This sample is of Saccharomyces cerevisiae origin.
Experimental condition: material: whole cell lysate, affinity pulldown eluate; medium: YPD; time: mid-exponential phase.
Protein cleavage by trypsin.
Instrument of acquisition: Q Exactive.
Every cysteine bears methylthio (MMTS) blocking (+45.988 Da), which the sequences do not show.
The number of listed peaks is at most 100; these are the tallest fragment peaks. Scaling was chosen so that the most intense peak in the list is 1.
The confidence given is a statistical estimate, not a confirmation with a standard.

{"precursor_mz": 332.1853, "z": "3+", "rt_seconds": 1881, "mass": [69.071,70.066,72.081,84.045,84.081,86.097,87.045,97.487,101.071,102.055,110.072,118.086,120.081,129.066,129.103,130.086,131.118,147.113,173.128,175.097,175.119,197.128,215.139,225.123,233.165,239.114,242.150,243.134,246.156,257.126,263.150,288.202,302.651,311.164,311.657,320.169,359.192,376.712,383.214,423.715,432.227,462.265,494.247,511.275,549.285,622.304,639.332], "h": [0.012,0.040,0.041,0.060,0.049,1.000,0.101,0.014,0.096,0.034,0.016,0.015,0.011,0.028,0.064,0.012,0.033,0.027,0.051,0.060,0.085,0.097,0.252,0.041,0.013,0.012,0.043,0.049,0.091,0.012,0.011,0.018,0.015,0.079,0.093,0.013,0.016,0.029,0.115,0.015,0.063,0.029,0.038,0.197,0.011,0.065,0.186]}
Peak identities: y1 +R = 175.119, y2 +A = 246.156, y3 +H = 383.214, y4 +Q = 511.275, y5 +Q = 639.332, y5++ = 320.169, y6++ +I = 376.712, b2 +LE = 243.134, y4-NH3 = 494.247, y5-NH3 = 622.304, y5-NH3++ = 311.657, y7-H2O++ = 432.227, b2-H2O = 225.123, a2 = 215.139, int(IQ) = 242.150, int(QQ) = 257.126, imm. E-H2O = 84.045, imm. L/I = 86.097, imm. Q = 101.071, imm. E = 102.055, imm. H = 110.072
Proposed sequence: LEIQQHAR
Match confidence: 99%
Alternatives: n/a
Mods: none; Molecular formula: C42H71N15O13; Theoretical neutral mass: 993.5356 Da; Backbone bonds with an ion: 6 of 7; Stretches of unproven order: L1-E2